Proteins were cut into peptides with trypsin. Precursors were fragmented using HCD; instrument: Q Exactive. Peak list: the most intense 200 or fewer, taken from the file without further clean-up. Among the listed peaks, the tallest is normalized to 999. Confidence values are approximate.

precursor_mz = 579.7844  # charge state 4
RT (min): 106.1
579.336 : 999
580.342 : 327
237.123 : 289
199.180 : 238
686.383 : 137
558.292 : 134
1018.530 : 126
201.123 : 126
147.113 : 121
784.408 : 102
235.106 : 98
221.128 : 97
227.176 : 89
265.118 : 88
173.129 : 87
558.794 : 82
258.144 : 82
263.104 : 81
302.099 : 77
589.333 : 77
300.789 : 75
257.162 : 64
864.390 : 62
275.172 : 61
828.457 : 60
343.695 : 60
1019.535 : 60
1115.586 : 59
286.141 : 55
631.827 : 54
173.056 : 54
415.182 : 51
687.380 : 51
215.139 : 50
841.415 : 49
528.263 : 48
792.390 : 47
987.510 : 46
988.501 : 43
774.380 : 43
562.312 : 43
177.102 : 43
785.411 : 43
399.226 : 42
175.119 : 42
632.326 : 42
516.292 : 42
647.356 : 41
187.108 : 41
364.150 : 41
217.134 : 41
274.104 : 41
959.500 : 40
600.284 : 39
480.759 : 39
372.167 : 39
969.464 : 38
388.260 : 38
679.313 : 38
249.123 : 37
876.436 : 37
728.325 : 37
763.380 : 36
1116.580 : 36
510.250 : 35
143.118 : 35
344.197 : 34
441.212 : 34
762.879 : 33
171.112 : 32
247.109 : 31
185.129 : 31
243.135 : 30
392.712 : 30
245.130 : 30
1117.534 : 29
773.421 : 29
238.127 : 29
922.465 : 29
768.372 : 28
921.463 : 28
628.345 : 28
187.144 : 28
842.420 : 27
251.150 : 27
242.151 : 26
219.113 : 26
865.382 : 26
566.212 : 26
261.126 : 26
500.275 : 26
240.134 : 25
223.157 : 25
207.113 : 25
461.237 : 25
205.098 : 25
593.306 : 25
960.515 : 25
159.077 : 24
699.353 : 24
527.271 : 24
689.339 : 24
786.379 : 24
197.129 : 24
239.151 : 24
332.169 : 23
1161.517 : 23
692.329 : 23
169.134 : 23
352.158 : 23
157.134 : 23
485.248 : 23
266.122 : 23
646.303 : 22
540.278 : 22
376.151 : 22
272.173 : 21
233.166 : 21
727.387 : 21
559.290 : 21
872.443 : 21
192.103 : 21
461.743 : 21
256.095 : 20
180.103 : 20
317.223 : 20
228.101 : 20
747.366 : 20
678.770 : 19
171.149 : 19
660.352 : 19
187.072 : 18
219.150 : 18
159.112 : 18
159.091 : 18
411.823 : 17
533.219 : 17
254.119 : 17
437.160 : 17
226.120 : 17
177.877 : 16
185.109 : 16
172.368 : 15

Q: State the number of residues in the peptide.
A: Its length is 19 residues.

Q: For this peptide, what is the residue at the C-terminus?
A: K, that is, lysine.

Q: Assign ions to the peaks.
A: 147.113 y1, 275.172 y2, 388.260 y3, 647.356 y5, 784.408 y6, 392.712 y6(2+), 921.463 y7, 461.237 y7(2+), 1018.530 y8, 1115.586 y9, 558.292 y9(2+), 631.827 y10(2+), 689.339 y11(2+), 762.879 y12(2+), 227.176 b2, 399.226 b4, 528.263 b5, 792.390 b7, 257.162 y2-18, 258.144 y2-17, 510.250 b5-18, 774.380 b7-18, 199.180 a2, 500.275 a5, 286.141 LGD internal, 302.099 GDE internal, 364.150 TFD internal, 415.182 LGDE internal, 461.743 y7(2+) isotope, 558.794 y9(2+) isotope, 559.290 y9(2+) 2nd isotope, 632.326 y10(2+) isotope, 763.380 y12(2+) isotope, 785.411 y6 isotope, 922.465 y7 isotope, 1019.535 y8 isotope, 1116.580 y9 isotope

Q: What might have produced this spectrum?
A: LLGDEYTFDFPPHHC[Carbamidomethyl]VIQK
Confidence: 99%
Likely co-fragmented peptide: TYFSHIDVSPGSAQVK [z=3] - 265.118 b2, 589.333 y6, 686.383 y7, 773.421 y8, 864.390 b7, 987.510 y10